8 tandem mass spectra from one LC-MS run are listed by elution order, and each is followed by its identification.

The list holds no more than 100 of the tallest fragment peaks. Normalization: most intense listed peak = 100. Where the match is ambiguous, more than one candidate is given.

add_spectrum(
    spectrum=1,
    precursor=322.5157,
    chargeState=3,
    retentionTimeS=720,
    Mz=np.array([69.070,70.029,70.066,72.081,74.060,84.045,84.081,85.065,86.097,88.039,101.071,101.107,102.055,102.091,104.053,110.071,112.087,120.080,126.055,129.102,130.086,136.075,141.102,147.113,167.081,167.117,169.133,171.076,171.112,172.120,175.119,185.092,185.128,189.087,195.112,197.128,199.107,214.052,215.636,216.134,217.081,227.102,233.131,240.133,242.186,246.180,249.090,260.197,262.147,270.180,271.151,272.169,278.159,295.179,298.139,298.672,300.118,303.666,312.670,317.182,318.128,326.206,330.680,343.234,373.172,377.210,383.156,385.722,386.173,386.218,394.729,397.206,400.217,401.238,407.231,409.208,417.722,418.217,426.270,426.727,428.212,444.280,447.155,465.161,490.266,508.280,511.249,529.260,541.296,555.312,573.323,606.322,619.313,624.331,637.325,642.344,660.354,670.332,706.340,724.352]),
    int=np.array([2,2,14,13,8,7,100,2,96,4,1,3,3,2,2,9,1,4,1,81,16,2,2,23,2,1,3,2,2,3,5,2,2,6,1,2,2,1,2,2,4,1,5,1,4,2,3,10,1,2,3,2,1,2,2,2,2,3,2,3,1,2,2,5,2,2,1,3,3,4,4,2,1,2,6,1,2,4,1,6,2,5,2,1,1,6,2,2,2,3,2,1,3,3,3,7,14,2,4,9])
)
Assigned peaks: 84.08 = Imm-K-NH3, 86.10 = Imm-L/I, 129.10 = y1-H2O, 147.11 = y1, 130.09 = y1-NH3, 660.35 = y6-CH4SO, 260.20 = y2, 724.35 = y6, 74.06 = y1++, 84.05 = Imm-E-H2O, 642.34 = b6-CH4SO, 407.23 = y3, 508.28 = y4, 426.73 = y7++, 343.23 = y3-CH4SO, 444.28 = y4-CH4SO, 418.22 = y7-NH3++, 242.19 = b2, 706.34 = b6, 394.73 = y7-CH4SO++, 101.11 = Imm-K, 271.15 = b5-H2O++, 637.33 = y5, 619.31 = y5-H2O, 102.06 = Imm-E, 417.72 = y7-H2O++, 573.32 = y5-CH4SO, 300.12 = int(SET-H2O), 541.30 = b5-H2O, 104.05 = Imm-M, 465.16 = int(SETM[Oxidation]), 490.27 = y4-H2O, 318.13 = int(SET)
ID: LKSETM[Oxidation]IK
Match probability: 99%
Observed mass: 964.525 Da

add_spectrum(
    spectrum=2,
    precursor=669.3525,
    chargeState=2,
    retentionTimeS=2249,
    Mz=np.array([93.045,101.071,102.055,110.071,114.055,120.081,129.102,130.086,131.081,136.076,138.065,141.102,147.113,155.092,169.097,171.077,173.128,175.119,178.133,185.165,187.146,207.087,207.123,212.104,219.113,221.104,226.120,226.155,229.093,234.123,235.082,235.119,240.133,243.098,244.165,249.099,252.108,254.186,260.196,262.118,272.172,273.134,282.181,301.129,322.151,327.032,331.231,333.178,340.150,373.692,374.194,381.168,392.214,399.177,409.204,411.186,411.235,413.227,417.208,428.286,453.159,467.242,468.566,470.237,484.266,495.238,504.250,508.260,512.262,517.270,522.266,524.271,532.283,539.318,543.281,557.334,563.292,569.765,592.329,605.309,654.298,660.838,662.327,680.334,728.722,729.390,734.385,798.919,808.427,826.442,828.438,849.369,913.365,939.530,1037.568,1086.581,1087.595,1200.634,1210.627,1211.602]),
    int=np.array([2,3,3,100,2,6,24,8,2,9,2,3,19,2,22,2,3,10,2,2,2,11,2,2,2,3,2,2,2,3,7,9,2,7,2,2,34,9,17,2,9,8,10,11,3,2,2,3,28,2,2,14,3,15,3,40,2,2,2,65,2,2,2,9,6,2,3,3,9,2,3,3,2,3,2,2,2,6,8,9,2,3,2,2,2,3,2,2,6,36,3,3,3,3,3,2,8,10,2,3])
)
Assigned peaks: 110.07 = Imm-H, 826.44 = y8, 252.11 = b2, 129.10 = y1-H2O, 147.11 = y1, 399.18 = b3, 381.17 = b3-H2O, 1200.63 = y11, 512.26 = b4, 592.33 = y6, 130.09 = y1-NH3, 235.08 = b2-NH3, 808.43 = y8-H2O, 484.27 = a4, 120.08 = Imm-F, 322.15 = int(PHS), 729.39 = y7, 392.21 = y4, 522.27 = int(PHSLS), 508.26 = b9-H2O++, 939.53 = y9, 660.84 = parent-NH3++, 1086.58 = y10, 495.24 = b4-NH3, 417.21 = b7++, 373.69 = b6++, 517.27 = b9++
ID: HNFIPHSLSSAK
Match probability: 99%
Observed mass: 1336.690 Da

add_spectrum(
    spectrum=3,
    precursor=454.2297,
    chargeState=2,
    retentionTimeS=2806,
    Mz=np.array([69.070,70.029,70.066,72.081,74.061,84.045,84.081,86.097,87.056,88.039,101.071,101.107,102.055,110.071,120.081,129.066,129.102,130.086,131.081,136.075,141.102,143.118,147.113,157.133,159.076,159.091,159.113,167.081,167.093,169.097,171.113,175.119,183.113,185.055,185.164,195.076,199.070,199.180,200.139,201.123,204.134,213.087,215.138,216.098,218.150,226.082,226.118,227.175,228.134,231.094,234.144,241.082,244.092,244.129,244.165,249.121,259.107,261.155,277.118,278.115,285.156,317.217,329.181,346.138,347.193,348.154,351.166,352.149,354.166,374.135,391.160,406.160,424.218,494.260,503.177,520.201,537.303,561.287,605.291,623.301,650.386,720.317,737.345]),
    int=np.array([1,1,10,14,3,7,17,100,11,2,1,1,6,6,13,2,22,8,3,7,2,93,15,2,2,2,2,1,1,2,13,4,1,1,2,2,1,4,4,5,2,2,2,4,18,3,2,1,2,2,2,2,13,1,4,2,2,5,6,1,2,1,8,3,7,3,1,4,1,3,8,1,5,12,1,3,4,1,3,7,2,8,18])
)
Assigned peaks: 86.10 = Imm-L/I, 143.12 = a2, 129.10 = y1-H2O, 737.35 = y6, 218.15 = y2, 84.08 = Imm-K-NH3, 147.11 = y1, 244.09 = int(NE), 120.08 = Imm-F, 171.11 = b2, 494.26 = y4, 87.06 = Imm-N, 391.16 = int(NEF), 329.18 = y3-H2O, 130.09 = y1-NH3, 720.32 = y6-NH3, 84.05 = Imm-E-H2O, 347.19 = y3, 623.30 = y5, 102.06 = Imm-E, 277.12 = int(EF), 201.12 = y2-NH3, 216.10 = int(NE-CO), 200.14 = y2-H2O, 520.20 = int(NEFE), 226.08 = int(NE-H2O), 605.29 = y5-H2O, 348.15 = int(FEA), 249.12 = int(EF-CO), 259.11 = int(EF-H2O), 228.13 = int(LN), 285.16 = b3, 406.16 = int(EFE), 101.11 = Imm-K
ID: GLNEFEAK
Match probability: 99%
Observed mass: 906.445 Da

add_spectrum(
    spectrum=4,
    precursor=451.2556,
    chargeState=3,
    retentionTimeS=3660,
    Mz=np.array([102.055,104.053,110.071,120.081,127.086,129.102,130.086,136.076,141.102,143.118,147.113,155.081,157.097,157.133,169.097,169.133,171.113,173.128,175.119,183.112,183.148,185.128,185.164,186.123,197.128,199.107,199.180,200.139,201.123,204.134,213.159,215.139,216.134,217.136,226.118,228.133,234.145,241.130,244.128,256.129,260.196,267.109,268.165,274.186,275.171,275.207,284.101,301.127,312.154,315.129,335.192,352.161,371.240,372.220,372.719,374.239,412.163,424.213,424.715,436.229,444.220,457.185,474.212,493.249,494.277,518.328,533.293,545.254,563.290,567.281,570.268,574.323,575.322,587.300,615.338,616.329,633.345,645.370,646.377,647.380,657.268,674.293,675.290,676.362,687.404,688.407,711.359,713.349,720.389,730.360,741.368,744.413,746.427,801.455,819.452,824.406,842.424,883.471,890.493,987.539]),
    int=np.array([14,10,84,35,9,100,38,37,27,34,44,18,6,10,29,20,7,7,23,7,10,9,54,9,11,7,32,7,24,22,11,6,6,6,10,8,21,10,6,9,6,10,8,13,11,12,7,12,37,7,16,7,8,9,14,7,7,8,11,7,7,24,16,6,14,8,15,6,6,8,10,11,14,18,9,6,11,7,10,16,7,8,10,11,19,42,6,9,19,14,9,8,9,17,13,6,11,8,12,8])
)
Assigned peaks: 129.10 = y1-H2O, 110.07 = Imm-H, 147.11 = y1, 130.09 = y1-NH3, 199.18 = a2, 204.13 = y2, 633.35 = y6, 275.17 = y3, 104.05 = Imm-M, 746.43 = y7, 186.12 = y2-H2O, 883.47 = y8, 563.29 = y10++
ID: LINQHIMNLAGK
Match probability: 99%
Observed mass: 1350.745 Da

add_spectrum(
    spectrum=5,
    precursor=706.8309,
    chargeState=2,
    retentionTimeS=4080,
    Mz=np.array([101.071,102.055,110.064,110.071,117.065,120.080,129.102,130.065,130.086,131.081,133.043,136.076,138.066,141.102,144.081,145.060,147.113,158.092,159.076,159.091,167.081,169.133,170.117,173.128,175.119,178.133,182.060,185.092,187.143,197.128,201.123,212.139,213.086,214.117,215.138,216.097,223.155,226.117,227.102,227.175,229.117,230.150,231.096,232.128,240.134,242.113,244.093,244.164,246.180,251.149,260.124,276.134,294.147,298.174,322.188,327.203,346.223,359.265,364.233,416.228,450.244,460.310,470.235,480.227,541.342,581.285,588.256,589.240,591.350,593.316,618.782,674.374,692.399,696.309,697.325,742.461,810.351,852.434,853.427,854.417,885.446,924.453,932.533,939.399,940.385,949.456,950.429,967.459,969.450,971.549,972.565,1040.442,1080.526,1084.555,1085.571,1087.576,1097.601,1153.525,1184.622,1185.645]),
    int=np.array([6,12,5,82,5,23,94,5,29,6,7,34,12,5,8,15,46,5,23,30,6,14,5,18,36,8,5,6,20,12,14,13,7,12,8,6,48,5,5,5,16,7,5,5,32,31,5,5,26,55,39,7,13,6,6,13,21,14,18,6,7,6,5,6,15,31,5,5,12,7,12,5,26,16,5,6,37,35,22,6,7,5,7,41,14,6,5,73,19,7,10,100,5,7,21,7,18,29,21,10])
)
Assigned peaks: 1040.44 = y8, 939.40 = y7, 260.12 = b3, 810.35 = y6, 175.12 = y1, 242.11 = b3-H2O, 581.29 = y4, 1153.53 = y9, 159.08 = b2, 120.08 = Imm-F, 696.31 = y5, 618.78 = y10-H2O++, 102.06 = Imm-E, 450.24 = y3, 101.07 = Imm-Q, 322.19 = y2, 131.08 = a2, 232.13 = a3, 158.09 = y1-NH3
ID: TGTLTENDMQFR
Match probability: 99%
Observed mass: 1411.647 Da

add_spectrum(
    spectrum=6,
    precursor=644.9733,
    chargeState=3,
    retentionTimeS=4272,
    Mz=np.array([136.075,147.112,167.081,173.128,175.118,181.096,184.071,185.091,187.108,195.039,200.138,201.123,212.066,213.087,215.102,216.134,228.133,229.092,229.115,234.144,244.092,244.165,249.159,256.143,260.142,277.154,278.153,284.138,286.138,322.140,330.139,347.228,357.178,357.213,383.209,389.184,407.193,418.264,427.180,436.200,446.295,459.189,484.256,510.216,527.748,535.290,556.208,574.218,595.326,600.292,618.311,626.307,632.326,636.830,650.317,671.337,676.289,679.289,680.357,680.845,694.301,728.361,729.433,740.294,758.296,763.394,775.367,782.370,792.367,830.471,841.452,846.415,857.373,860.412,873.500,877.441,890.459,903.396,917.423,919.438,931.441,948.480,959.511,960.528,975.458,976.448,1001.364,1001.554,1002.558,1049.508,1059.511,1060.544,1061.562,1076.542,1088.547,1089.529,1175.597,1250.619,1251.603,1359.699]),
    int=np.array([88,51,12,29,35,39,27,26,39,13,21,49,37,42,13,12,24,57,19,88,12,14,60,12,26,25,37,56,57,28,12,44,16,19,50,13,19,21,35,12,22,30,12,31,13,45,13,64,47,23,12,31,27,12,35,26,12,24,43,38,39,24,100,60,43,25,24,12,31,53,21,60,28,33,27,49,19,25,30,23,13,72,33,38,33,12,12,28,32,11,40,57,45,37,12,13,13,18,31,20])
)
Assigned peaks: 948.48 = y8, 574.22 = b5, 740.29 = b7-H2O, 147.11 = y1, 877.44 = y7, 535.29 = y4, 758.30 = b7, 680.36 = y12++, 1059.51 = y9-NH3, 181.10 = b2-CH4SO, 694.30 = b7-CH4SO, 1076.54 = y9, 278.15 = y2, 427.18 = int(PDVD), 650.32 = y5, 860.41 = y7-NH3, 510.22 = b5-CH4SO, 459.19 = b4, 857.37 = b8, 260.14 = y2-H2O, 671.34 = y12-H2O++, 763.39 = y6, 1359.70 = y12, 407.19 = y3, 357.21 = int(LDK), 931.44 = y8-NH3, 389.18 = y3-H2O, 556.21 = b5-H2O, 1175.60 = y10
ID: M[Oxidation]PDVDPSVQANLDKEMK
Match probability: 99%
Observed mass: 1931.898 Da

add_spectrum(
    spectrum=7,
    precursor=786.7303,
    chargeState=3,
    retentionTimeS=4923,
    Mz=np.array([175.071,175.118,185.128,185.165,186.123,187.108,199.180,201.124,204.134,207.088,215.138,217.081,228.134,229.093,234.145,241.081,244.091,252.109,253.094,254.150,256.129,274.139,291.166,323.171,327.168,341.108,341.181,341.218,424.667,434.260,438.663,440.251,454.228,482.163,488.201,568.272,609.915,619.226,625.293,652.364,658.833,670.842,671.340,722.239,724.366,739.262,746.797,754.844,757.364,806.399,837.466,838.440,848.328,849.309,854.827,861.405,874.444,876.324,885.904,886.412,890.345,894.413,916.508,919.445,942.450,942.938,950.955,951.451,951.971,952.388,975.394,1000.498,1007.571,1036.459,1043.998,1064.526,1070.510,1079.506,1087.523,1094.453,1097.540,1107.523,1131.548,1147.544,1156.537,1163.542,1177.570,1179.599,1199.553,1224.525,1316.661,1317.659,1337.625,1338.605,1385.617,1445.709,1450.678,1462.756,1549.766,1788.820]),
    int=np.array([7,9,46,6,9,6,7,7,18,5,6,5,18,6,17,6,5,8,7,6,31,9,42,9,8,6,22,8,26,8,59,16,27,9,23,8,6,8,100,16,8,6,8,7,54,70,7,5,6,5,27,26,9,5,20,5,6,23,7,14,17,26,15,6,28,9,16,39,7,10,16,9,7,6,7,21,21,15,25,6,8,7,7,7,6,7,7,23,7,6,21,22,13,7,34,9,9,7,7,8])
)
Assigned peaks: 625.29 = y6, 724.37 = y7, 185.13 = b2, 291.17 = y3, 942.45 = y18-NH3++, 454.23 = y4, 894.41 = y17++, 1087.52 = y21++, 1179.60 = y12, 1317.66 = y13 isotope, 341.18 = b4-H2O, 1316.66 = y13, 204.13 = y2, 228.13 = int(GGI), 440.25 = b5-H2O, 950.96 = y18++, 886.41 = y17-NH3++ isotope, 1445.71 = y14, 274.14 = y3-NH3, 1000.50 = y19++, 186.12 = y2-H2O, 658.83 = y13++, 1097.54 = b22-H2O++, 341.22 = int(GGIL), 568.27 = y5, 885.90 = y17-NH3++, 1044.00 = y20++, 187.11 = y2-NH3, 254.15 = b3-H2O
ID: AISSVINNNEHDGGILVGNYSGK
Match probability: 99%
Observed mass: 2357.169 Da
Further peaks fit a co-eluting peptide: HNDDEQHVWESDSEAFTVSK, charge 3, m/z 787.34; its peaks: 234.15 = y2, 252.11 = b2, 434.26 = y4, 482.16 = b4, 652.36 = y6, 739.26 = b6, 876.32 = b7, 975.39 = b8, 1385.62 = y12

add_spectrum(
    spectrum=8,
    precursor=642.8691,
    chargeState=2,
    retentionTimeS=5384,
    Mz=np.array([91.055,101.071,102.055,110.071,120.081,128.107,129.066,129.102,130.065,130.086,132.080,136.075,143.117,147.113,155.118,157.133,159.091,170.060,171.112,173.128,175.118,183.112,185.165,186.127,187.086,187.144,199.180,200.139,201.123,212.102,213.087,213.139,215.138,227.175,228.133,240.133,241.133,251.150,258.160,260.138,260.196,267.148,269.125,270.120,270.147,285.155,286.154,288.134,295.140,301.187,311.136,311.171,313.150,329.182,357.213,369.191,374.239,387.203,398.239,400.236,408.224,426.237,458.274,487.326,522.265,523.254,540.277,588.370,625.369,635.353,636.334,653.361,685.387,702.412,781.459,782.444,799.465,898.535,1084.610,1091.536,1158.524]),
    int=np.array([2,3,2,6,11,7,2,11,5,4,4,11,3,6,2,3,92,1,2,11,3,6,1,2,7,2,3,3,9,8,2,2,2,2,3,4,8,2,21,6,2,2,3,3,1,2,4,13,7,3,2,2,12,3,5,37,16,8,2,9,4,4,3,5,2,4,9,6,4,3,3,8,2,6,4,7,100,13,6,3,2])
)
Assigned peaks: 799.47 = y7, 159.09 = Imm-W, 369.19 = b3-H2O, 258.16 = int(WV-CO), 374.24 = y3, 288.13 = int(TW), 898.54 = y8, 313.15 = int(PNT), 173.13 = a2, 129.10 = y1-H2O, 540.28 = int(PNTIN), 201.12 = b2, 400.24 = y7++, 387.20 = b3, 212.10 = int(PN), 653.36 = int(PNTINL), 782.44 = y7-NH3, 295.14 = int(PNT-H2O), 588.37 = y5, 183.11 = b2-H2O, 147.11 = y1, 1084.61 = y9, 702.41 = y6, 260.14 = int(TW-CO), 487.33 = y4, 357.21 = y3-NH3, 130.09 = y1-NH3, 286.15 = int(WV), 781.46 = y7-H2O, 200.14 = int(IN-CO), 228.13 = int(IN), 329.18 = int(NTI), 260.20 = y2, 215.14 = int(TI), 685.39 = y6-NH3, 311.17 = int(VPN), 187.14 = int(TI-CO)
ID: VTWVPNTINLK
Match probability: 99%
Observed mass: 1283.724 Da

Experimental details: The biological material was derived from Mytilus edulis. Conditions of this sample: material: digestive gland mitochondria; extract: phosphoprotein enrichment; treatment: hypoxia-reoxygenation (10 min anoxia, 15 min reoxygenation). Digestion of the proteins employed trypsin. Spectra from Q Exactive.